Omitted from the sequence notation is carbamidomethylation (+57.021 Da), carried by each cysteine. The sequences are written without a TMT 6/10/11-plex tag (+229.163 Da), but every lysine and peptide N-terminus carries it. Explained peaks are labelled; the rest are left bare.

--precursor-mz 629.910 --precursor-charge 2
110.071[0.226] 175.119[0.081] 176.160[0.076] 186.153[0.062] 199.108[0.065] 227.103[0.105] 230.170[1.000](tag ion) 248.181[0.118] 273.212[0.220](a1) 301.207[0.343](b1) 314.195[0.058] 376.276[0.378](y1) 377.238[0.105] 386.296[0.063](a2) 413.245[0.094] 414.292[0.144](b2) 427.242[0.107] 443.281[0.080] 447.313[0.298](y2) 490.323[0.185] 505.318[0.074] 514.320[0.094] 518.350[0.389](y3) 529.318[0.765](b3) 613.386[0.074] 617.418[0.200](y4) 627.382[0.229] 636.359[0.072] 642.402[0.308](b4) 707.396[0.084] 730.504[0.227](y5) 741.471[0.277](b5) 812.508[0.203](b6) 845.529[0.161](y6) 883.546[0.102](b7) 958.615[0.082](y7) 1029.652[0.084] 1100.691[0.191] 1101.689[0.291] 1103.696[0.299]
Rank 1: ALDLVAAK
Chance of being right: 0.99
Elemental formula: C52[13C]8H105N11[15N]2O15 | Calculated mass: 1257.8062 Da | Bond coverage: 7 of 7 | Protein: 26S proteasome non-ATPase regulatory subunit 3 (Psmd3, A6HIT6) | Precursor neutral mass: 1257.805 Da | Order taken from the database: none

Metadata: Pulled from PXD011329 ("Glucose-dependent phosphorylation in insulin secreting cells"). This sample is of Rattus norvegicus origin. Sample conditions: strain: INS-1E; material: cell lysate; medium: Krebs-Ringer bicarbonate HEPES buffer; multiplexed conditions: high glucose 16.7 mM and low glucose 2.5 mM at 5, 30 and 60 min. The digestion used trypsin. Mass spectrometer: LTQ Orbitrap Elite.